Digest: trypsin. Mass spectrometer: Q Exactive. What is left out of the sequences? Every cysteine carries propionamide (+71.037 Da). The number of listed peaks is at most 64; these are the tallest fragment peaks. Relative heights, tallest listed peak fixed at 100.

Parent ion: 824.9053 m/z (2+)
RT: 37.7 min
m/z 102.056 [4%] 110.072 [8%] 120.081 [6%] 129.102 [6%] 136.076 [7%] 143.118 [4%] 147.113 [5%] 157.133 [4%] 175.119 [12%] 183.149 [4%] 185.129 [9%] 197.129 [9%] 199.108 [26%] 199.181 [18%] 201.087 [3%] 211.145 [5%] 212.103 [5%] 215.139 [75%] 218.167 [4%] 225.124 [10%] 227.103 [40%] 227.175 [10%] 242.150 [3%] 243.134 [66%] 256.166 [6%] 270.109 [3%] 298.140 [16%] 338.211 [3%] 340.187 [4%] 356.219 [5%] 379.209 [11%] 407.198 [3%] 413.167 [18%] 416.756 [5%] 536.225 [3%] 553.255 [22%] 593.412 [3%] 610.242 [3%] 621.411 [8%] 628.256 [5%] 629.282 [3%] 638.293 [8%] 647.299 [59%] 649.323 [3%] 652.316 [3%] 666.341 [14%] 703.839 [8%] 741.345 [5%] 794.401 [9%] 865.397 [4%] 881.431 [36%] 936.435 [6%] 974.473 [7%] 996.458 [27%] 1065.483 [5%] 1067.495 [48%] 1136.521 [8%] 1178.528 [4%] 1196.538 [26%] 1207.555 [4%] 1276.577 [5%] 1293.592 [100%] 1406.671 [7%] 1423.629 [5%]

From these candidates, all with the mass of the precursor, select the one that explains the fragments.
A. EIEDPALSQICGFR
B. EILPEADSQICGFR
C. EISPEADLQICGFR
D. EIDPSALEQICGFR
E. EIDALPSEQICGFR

B (EILPEADSQICGFR).

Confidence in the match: confident
Explained peaks: 175.12 (y1), 379.21 (y3), 553.26 (y4), 666.34 (y5), 794.40 (y6), 881.43 (y7), 996.46 (y8), 1067.50 (y9), 1196.54 (y10), 1293.59 (y11), 647.30 (y11^2), 1406.67 (y12), 703.84 (y12^2), 243.13 (b2), 356.22 (b3), 536.23 (y4-NH3), 1178.53 (y10-H2O), 638.29 (y11-H2O^2), 225.12 (b2-H2O), 338.21 (b3-H2O), 102.06 (a1), 215.14 (a2), 183.15 (internal LP-CO), 199.11 (internal PE-CO), 199.18 (internal IL-CO), 201.09 (internal EA), 211.15 (internal LP), 227.10 (internal PE), 227.18 (internal IL), 242.15 (internal QI), 298.14 (internal PEA), 340.19 (internal LPE), 413.17 (internal PEAD), 628.26 (internal PEADSQ), 120.08 (imm. F)